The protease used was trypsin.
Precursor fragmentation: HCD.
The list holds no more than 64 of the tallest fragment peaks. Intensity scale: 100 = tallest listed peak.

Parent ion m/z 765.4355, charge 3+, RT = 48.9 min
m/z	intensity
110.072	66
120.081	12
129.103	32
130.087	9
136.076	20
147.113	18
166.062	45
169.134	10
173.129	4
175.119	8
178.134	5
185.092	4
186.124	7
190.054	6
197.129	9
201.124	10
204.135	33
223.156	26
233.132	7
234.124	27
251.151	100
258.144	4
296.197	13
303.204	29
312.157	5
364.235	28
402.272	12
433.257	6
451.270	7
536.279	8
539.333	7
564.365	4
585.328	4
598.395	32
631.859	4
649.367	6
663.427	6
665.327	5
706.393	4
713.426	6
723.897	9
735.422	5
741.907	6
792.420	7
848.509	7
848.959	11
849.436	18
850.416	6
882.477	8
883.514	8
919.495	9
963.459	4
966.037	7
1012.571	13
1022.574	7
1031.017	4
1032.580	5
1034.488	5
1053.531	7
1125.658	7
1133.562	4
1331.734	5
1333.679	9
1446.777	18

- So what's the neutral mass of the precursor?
  (m/z − 1.00728) × 3 = 2293.285 Da.

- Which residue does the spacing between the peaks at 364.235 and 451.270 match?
  The residue matching the gap of 87.035 is serine (S), residue mass 87.032.

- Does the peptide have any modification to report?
  No, none.

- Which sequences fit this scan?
  1) IHLSLVANPSHLEAVDPVVVGK	high, 99%

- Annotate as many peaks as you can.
  110.072: imm. H; 129.103: y1-H2O; 130.087: y1-NH3; 147.113: y1; 169.134: internal PV-CO; 173.129: internal LS-CO; 185.092: internal PS; 186.124: y2-H2O; 197.129: internal PV; 201.124: internal LS; 204.135: y2; 223.156: a2; 251.151: b2; 296.197: internal PVV; 303.204: y3; 312.157: internal VDP; 364.235: b3; 402.272: y4; 433.257: b4-H2O; 451.270: b4; 585.328: b11++; 598.395: y6; 631.859: y12++; 663.427: b6; 706.393: b13++; 713.426: y7; 723.897: y14++; 741.907: b14++; 848.509: b8; 848.959: b16++; 883.514: y9; 966.037: y19++; 1012.571: y10; 1022.574: y20++; 1032.580: b10; 1125.658: y11; 1331.734: y13-H2O; 1446.777: y14

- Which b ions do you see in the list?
  b2, b3, b4, b6, b8, b10, b11, b13, b14 and b16.

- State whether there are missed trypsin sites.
  No, none.